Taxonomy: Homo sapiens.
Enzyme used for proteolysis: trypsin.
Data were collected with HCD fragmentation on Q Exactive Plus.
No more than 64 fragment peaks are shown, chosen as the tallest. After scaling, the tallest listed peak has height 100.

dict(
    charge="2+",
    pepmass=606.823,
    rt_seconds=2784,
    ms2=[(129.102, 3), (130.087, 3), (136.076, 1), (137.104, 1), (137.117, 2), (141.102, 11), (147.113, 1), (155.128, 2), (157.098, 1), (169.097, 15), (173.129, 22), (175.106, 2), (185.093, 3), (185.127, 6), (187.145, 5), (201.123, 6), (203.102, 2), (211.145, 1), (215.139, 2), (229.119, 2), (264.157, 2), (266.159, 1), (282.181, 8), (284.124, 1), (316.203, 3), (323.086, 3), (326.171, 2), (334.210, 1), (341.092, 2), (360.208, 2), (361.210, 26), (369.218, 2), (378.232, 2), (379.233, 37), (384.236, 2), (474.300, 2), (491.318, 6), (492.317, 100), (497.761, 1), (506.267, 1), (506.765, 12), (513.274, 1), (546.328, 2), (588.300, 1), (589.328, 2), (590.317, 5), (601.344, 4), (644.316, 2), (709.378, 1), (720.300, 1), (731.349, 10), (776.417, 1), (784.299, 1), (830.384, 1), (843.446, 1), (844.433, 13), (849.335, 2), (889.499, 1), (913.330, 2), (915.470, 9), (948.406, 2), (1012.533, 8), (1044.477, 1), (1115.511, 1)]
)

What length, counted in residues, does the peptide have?
It has 11 residues.

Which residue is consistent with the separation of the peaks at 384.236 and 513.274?
gap=129.038; residue=glutamate (E); residue mass=129.043

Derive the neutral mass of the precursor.
1211.631 Da. Working: subtract the proton mass 1.00728 from the m/z, then multiply by 2.

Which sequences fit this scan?
#1 SIPALSMETQK[Label:13C(6)15N(2)] [high, 99%]

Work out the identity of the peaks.
137.12 → y1-H2O
155.13 → y1
173.13 → a2
201.12 → b2
266.16 → y2-NH3
282.18 → internal IPA
369.22 → b4
384.24 → y3
497.76 → y9-H2O²⁺
506.77 → y9²⁺
513.27 → y4
644.32 → y5
731.35 → y6
844.43 → y7
915.47 → y8